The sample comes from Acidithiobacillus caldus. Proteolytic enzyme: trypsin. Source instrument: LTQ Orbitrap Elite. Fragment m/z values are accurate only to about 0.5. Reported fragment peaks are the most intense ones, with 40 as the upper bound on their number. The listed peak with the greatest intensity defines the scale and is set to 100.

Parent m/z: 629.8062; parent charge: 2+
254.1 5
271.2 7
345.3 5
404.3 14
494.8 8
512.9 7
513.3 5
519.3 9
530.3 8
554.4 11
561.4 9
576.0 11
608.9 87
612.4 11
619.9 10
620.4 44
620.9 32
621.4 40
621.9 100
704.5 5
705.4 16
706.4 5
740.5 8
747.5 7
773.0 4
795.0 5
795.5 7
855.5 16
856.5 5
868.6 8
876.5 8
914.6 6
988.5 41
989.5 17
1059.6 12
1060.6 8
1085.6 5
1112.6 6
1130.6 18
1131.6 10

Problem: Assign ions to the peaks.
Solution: 404.3 [y3] | 519.3 [y4] | 705.4 [y6] | 988.5 [y9] | 494.8 [y9++] | 1059.6 [y10] | 530.3 [y10++] | 1130.6 [y11] | 271.2 [b3] | 554.4 [b6] | 740.5 [b8] | 855.5 [b9] | 254.1 [b3-NH3] | 620.4 [p-H2O++] | 706.4 [y6 isotope] | 856.5 [b9 isotope] | 989.5 [y9 isotope] | 1060.6 [y10 isotope] | 1131.6 [y11 isotope]

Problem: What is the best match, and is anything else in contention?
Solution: KAAPADADDWAK
Probability: 99%
Lower-ranked matches: none in contention

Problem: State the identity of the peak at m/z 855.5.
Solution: The ion b9 accounts for m/z 855.5: the first 9 residues (KAAPADADD), charge 1+.